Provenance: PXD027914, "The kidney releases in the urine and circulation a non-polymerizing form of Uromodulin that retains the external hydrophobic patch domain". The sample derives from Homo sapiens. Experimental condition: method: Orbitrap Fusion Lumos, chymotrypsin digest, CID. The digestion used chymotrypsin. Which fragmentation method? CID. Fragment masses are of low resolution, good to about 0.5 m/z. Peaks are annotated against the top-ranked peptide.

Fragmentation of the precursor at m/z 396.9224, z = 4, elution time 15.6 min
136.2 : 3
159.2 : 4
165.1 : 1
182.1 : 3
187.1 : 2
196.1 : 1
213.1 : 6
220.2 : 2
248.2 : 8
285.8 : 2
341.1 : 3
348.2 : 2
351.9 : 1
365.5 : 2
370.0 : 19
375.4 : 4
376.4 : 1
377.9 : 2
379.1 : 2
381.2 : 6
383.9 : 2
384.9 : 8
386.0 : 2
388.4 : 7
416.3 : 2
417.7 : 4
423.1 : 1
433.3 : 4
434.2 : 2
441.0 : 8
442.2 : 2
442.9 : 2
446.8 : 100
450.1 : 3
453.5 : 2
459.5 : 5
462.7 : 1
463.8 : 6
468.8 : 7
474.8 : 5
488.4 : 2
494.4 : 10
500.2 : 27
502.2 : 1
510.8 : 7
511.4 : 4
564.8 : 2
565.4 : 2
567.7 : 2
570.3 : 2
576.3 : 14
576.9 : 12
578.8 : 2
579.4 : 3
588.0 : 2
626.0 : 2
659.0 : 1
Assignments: 136.2 = immonium Y, 182.1 = y1, 220.2 = a2, 248.2 = b2, 384.9 = y9(3+) or b10(3+), 446.8 = y11(3+), 500.2 = y12(3+), 510.8 = y8(2+), 565.4 = b5, 576.3 = y9(2+), 626.0 = y10(2+)
Proposed sequence: SC[Carbamidomethyl]SVMHEALHNHY (prob. 0.99)
Monoisotopic mass: 1583.6609 Da; Error: -0.3 ppm; Share of listed intensity explained: 51%; Cleavages seen: 6 of 12; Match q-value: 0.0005; Residues whose order the peaks leave open: H6-H12